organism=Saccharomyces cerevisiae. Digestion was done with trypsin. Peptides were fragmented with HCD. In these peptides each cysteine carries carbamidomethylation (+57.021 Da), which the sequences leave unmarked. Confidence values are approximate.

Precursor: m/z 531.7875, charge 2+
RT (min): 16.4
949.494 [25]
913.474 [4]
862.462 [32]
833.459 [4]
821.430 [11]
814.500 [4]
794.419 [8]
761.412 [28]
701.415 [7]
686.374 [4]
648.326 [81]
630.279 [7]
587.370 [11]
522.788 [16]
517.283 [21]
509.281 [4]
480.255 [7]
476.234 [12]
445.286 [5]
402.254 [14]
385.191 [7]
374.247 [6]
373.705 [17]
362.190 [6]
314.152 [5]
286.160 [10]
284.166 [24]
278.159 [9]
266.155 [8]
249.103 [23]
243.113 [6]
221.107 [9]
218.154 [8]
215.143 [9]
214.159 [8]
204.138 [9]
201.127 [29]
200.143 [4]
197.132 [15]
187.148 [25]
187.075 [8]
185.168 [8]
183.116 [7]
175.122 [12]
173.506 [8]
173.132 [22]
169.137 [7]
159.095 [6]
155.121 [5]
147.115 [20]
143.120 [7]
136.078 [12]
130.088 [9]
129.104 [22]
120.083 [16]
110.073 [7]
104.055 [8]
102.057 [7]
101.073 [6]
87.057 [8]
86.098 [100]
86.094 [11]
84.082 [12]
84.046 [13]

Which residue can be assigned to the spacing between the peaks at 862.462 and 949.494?
The step is 87.032; serine (S) has residue mass 87.032 and matches it.

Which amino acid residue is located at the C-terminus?
The residue is arginine (R).

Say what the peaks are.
{"175.122": "y1 +R", "402.254": "y3 +NI", "517.283": "y4 +D", "648.326": "y5 +M", "761.412": "y6 +I", "862.462": "y7 +T", "949.494": "y8 +S", "201.127": "b2 +LS", "183.116": "b2-H2O", "284.166": "b3-H2O", "173.132": "a2", "522.788": "precursor-H2O^2", "187.148": "internal-TI-CO", "197.132": "internal-TI-H2O", "215.143": "internal-TI", "86.098": "Imm-L/I", "87.057": "Imm-N", "104.055": "Imm-M"}

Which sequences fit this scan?
LSTIMDNIR
Confidence: 0.99
Next best: -